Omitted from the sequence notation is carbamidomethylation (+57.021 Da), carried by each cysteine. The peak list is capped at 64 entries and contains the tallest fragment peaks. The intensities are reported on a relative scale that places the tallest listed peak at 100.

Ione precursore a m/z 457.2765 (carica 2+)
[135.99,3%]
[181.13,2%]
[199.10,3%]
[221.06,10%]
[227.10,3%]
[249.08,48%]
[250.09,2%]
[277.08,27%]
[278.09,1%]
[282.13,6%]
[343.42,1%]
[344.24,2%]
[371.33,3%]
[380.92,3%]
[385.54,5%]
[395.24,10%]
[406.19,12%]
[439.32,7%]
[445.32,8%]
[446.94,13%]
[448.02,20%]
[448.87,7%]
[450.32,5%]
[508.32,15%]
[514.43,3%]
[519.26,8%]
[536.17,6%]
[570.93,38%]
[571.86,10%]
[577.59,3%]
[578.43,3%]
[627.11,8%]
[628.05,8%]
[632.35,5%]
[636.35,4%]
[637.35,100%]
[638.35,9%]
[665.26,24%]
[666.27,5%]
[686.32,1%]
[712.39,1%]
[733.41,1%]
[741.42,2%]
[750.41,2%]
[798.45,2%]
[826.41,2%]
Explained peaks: 637.35 -> y5, 249.08 -> a2, 277.08 -> b2, 448.02 -> precursor-H2O^2, 508.32 -> y4, 406.19 -> b3, 395.24 -> y3, 638.35 -> y5 iso1, 519.26 -> b4, 282.13 -> y2, 632.35 -> b5, 750.41 -> y6, 181.13 -> y1
Proposed peptide: YIELLTR[Label:13C(6)]
Est. probability: 0.99
Modifications: a heavy SILAC label on R7; Calculated mass: 912.5376 Da; Matched intensity: 57%; Bond coverage: 6 of 6; Protein's organism: Homo sapiens; Observed mass: 912.538 Da

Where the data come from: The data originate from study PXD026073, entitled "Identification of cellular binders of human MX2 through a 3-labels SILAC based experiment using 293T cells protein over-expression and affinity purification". Species of origin: Homo sapiens. The study searches for cellular proteins that bind the interferon-induced antiviral protein MX2 in human 293T cells. Tagged MX2, MX1, the MX2 R11-13A mutant, GFP or GFP fused to the MX2 amino-terminal domain, or empty vector were over-expressed in cells labelled by 3-plex SILAC, affinity purified, pooled and compared by binding protein ratios. Conditions of this sample: strain: 293T; material: cell lysate; extract: streptavidin affinity purification. The sample was digested using trypsin. The mass spectrometer was LTQ Orbitrap Velos. Expect fragment mass errors of up to 0.5 m/z.